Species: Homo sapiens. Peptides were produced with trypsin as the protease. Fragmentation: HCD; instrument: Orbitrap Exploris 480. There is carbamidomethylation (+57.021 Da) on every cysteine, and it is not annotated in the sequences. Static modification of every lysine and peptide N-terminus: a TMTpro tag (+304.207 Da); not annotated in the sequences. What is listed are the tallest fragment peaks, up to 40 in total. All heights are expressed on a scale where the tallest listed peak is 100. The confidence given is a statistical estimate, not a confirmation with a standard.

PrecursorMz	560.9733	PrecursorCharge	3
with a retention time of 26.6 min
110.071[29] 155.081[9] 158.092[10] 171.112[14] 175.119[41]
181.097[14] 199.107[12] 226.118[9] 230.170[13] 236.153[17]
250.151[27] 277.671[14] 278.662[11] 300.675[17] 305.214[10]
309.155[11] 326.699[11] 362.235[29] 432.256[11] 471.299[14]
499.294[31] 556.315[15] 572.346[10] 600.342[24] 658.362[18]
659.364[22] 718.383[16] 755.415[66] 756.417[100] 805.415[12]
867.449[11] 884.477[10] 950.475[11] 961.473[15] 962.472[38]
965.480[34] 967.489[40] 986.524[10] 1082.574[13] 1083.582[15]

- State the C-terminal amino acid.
  The residue is arginine (R).

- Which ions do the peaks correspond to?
  755.415  y7
175.119  y1
967.489  y9-NH3
499.294  b2
110.071  imm H
362.235  b1
250.151  b2++
600.342  b3
658.362  y6
300.675  b3++
171.112  int TP-CO
181.097  int TP-H2O
471.299  a2
199.107  int TP
158.092  y1-NH3
305.214  intact tag
572.346  a3
226.118  int QP
155.081  int PG

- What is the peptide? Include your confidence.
  GHTPTQPGALNQR
Confidence in the match: 0.99
Close rivals: none

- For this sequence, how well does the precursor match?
  Error in ppm: -2.8 (calculated m/z 560.9749).

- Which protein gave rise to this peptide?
  Basement membrane-specific heparan sulfate proteoglycan core protein (HSPG2, P98160), residues 648 to 660.

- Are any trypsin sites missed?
  The peptide contains none.